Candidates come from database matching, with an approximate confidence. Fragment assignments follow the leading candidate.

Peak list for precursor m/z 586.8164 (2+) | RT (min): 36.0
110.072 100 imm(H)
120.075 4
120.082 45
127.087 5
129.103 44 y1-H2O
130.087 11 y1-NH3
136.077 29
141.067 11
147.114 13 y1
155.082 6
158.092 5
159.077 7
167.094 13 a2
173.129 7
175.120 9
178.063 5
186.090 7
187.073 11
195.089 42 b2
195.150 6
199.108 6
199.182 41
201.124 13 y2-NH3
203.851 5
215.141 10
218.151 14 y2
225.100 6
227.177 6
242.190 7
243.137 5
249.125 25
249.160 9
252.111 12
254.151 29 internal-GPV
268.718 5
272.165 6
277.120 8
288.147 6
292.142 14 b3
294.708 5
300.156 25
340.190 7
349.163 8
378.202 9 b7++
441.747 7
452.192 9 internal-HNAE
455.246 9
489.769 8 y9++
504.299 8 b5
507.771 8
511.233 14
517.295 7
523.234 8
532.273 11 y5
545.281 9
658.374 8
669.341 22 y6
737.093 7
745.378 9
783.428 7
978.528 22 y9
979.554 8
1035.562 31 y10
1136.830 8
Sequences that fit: {"HGPVIHNAEAK": "99%"}
Monoisotopic mass: 1171.6098 Da; Error: +7.2 ppm; Explained intensity: 47%; Protein's organism: Homo sapiens; Measured neutral mass: 1171.618 Da; Residues the ladder does not order: V4-I5, A8-E9

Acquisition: The origin of the sample is Homo sapiens. Fragmented using HCD.